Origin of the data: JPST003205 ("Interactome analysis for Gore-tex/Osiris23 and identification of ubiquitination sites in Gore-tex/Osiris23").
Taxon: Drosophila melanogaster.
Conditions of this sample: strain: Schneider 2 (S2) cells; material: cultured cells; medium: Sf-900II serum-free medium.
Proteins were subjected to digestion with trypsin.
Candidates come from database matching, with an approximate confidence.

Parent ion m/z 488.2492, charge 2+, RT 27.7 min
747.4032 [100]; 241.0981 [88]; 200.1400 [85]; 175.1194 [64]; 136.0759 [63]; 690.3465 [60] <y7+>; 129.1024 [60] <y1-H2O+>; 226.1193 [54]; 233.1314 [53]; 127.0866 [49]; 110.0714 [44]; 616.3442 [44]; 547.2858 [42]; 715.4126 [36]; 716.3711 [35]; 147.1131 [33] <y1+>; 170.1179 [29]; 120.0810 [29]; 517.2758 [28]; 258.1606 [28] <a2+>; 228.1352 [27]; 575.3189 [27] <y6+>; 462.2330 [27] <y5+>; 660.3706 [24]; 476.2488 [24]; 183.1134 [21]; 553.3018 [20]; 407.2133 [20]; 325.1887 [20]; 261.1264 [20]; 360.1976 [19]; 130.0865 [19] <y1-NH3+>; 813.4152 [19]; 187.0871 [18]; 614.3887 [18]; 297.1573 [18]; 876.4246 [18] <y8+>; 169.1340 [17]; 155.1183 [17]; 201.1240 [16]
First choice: VWDLGGNSK
Probability correct: 90%
Runners-up: none
Modified residues: none | Precursor mass error: +1.7 ppm | Bond coverage: 5 of 8 | Protein match: Signal recognition particle receptor subunit alpha homolog (SrpRalpha, Q9U5L1) | Position in protein: 221-229 | Organism: Drosophila melanogaster | Residues whose order the peaks leave open: G5-S8